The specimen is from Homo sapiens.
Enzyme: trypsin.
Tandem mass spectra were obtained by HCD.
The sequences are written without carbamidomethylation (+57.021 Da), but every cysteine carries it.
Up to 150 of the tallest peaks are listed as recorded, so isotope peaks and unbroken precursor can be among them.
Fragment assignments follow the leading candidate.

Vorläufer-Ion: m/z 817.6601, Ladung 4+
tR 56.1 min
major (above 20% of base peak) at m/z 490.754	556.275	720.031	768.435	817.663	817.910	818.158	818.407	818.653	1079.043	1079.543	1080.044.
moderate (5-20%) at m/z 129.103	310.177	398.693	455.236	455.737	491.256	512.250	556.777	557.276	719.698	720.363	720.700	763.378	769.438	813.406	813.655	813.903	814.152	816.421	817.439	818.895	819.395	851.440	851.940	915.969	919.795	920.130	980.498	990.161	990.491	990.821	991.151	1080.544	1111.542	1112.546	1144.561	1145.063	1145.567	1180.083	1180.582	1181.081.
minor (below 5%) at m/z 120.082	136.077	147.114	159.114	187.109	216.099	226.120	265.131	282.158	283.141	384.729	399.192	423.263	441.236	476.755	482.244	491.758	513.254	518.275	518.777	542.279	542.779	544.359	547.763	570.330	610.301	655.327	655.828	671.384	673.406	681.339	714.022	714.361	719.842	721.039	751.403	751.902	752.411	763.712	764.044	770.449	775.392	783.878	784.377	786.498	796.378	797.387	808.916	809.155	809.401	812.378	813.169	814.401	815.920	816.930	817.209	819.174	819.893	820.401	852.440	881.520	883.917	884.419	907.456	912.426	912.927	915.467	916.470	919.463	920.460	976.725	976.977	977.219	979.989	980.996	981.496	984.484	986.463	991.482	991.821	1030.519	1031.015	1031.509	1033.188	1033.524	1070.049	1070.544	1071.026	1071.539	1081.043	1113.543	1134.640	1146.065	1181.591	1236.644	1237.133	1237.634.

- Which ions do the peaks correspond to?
  120.082 [imm F], 129.103 [y1-H2O], 136.077 [imm Y], 147.114 [y1], 282.158 [b3-H2O], 283.141 [b3-NH3], 398.693 [b7++], 399.192 [b7++ 13C], 455.236 [b8++], 455.737 [b8++ 13C], 482.244 [b9-NH3++], 490.754 [b9++], 491.256 [b9++ 13C], 491.758 [b9++ 13C2], 512.250 [b5], 513.254 [b5 13C], 544.359 [y4], 547.763 [b10-NH3++], 556.275 [b10++], 556.777 [b10++ 13C], 557.276 [b10++ 13C2], 610.301 [internal PDFHL], 655.327 [b12++], 655.828 [b12++ 13C], 673.406 [y5], 681.339 [internal PDFHLA], 719.698 [y18+++], 719.842 [b13++], 720.031 [y18+++ 13C], 720.363 [y18+++ 13C2], 720.700 [y18+++ 13C3], 751.403 [y12++], 751.902 [y12++ 13C], 763.378 [y19+++], 763.712 [y19+++ 13C], 764.044 [y19+++ 13C2], 783.878 [b14++], 784.377 [b14++ 13C], 786.498 [y6], 796.378 [b7], 797.387 [b7 13C], 813.406 [parent-NH3++++], 813.655 [parent-NH3++++ 13C], 813.903 [parent-NH3++++ 13C2], 814.152 [parent-NH3++++ 13C3], 815.920 [y13++], 816.421 [y13++ 13C], 817.663 [parent++++], 817.910 [parent++++ 13C], 818.158 [parent++++ 13C2], 818.407 [parent++++ 13C3], 851.440 [y14++], 851.940 [y14++ 13C], 852.440 [y14++ 13C2], 883.917 [b16++], 884.419 [b16++ 13C], 912.426 [b17++], 912.927 [b17++ 13C], 915.467 [y15++], 915.969 [y15++ 13C], 916.470 [y15++ 13C2], 919.463 [y23+++], 919.795 [y23+++ 13C], 920.130 [y23+++ 13C2], 920.460 [y23+++ 13C3], 979.989 [y16++], 980.498 [b9], 981.496 [b9 13C], 990.161 [y25+++], 990.491 [y25+++ 13C], 990.821 [y25+++ 13C2], 991.151 [y25+++ 13C3], 1030.519 [y17++], 1031.015 [y17++ 13C], 1031.509 [y17++ 13C2], 1070.049 [y18-H2O++], 1070.544 [y18-H2O++ 13C], 1079.043 [y18++], 1079.543 [y18++ 13C], 1080.044 [y18++ 13C2], 1080.544 [y18++ 13C3], 1111.542 [b10], 1112.546 [b10 13C], 1113.543 [b10 13C2], 1134.640 [y9], 1144.561 [y19++], 1145.063 [y19++ 13C], 1145.567 [y19++ 13C2], 1146.065 [y19++ 13C3], 1180.083 [y20++], 1180.582 [y20++ 13C], 1181.081 [y20++ 13C2], 1181.591 [y20++ 13C3]

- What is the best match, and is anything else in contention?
  GNKPDFHLAMPTEQAEGFYNSFLEQLRK, near certain

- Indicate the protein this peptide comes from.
  D-aminoacyl-tRNA deacylase 1 (DTD1, Q8TEA8), residues 88 to 115.

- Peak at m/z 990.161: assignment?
  The ion observed at m/z 990.161 is y25+++. It represents the last 25 residues (PDFHLAMPTEQAEGFYNSFLEQLRK), charge 3+.

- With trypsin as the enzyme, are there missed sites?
  Cleavage was missed after R27, for a total of 1.

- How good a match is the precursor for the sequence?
  With a calculated m/z of 817.6527, the error comes to +9.0 ppm.